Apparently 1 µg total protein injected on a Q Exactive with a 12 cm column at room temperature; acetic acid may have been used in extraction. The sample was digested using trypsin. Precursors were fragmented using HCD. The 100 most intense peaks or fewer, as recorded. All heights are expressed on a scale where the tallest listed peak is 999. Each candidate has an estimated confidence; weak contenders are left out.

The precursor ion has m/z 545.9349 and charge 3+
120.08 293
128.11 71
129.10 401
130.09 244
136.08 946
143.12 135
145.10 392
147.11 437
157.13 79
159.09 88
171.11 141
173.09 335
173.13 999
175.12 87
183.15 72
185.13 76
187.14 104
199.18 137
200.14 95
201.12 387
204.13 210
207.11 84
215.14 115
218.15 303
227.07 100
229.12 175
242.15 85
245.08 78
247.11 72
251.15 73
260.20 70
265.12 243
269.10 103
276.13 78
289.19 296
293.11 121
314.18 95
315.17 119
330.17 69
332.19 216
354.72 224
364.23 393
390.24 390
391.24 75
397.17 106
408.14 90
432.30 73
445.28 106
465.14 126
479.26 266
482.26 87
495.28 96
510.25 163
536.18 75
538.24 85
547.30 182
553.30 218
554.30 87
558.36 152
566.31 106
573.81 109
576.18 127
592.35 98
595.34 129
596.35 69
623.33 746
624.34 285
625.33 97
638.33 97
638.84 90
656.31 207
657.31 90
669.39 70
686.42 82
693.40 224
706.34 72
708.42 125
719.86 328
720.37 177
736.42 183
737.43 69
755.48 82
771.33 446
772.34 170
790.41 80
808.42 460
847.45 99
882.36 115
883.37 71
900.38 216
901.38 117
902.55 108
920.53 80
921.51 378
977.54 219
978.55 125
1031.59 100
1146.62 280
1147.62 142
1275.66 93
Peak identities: 147.11 -> y1, 218.15 -> y2, 289.19 -> y3, 145.10 -> y3(2+), 390.24 -> y4, 553.30 -> y5, 656.31 -> y6, 771.33 -> y7, 900.38 -> y8, 364.23 -> b3, 495.28 -> b4, 566.31 -> b5, 623.33 -> b6, 736.42 -> b7, 129.10 -> y1-H2O, 130.09 -> y1-NH3, 200.14 -> y2-H2O, 201.12 -> y2-NH3, 882.36 -> y8-H2O, 847.45 -> b8-H2O, 199.18 -> a2, 595.34 -> a6, 708.42 -> a7, 242.15 -> int. AGI, 397.17 -> int. HMAG, 136.08 -> immonium Y, 391.24 -> y4 M+1, 554.30 -> y5 M+1, 596.35 -> a6 M+1, 624.34 -> b6 M+1, 657.31 -> y6 M+1, 737.43 -> b7 M+1, 772.34 -> y7 M+1, 883.37 -> y8-H2O M+1, 901.38 -> y8 M+1
Likeliest peptide: LLHMAGIEDCYTAAK
Probability: 99%
Mods: none
Precursor error: +2.0 ppm
Explained intensity: 46%
Backbone bonds with an ion: 12 of 14
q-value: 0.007
Precursor neutral mass: 1634.783 Da
Residues whose order the peaks leave open: L1-H3